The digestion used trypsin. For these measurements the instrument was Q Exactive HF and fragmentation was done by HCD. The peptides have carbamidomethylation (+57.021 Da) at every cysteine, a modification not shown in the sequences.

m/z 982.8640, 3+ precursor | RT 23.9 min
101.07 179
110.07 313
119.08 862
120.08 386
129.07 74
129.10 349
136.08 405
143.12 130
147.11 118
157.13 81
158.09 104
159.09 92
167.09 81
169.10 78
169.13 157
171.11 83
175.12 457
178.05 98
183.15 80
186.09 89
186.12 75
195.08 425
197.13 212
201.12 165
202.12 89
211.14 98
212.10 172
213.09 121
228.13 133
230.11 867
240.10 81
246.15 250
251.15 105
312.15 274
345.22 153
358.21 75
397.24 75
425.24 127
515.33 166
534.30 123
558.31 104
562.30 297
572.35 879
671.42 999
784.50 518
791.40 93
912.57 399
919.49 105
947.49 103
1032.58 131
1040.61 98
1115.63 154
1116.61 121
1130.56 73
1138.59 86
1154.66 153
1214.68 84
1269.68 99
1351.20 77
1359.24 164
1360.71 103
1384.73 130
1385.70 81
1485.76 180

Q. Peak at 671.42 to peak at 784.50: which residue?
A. Peak-to-peak difference 113.08; matches leucine or isoleucine (L/I), residue mass 113.08.

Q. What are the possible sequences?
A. TQPVDIHPLFLTVTDDNQQIVGGLVAR (prob. 90%)

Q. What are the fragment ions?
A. 101.07 is Imm-Q, 110.07 is Imm-H, 120.08 is Imm-F, 143.12 is int GL-28, 158.09 is y1-17, 169.13 is int PV-28, 171.11 is int GL, 175.12 is y1, 183.15 is int PL-28, 197.13 is int PV, 201.12 is int TV, 202.12 is a2, 211.14 is int PL, 212.10 is b2-18, 213.09 is b2-17, 228.13 is int GGL, 230.11 is b2, 246.15 is y2, 251.15 is int IH, 312.15 is int PVD, 345.22 is y3, 358.21 is int PLF, 425.24 is int PVDI, 515.33 is y5, 562.30 is int PVDIH, 572.35 is y6, 671.42 is y7, 784.50 is y8, 791.40 is b7, 912.57 is y9, 1040.61 is y10, 1138.59 is b20(2+), 1154.66 is y11, 1269.68 is y12, 1351.20 is b25(2+), 1359.24 is y25(2+), 1384.73 is y13, 1485.76 is y14

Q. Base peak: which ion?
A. The annotation at m/z 671.42 is y7, which stands for the last 7 residues (VGGLVAR), charge 1+.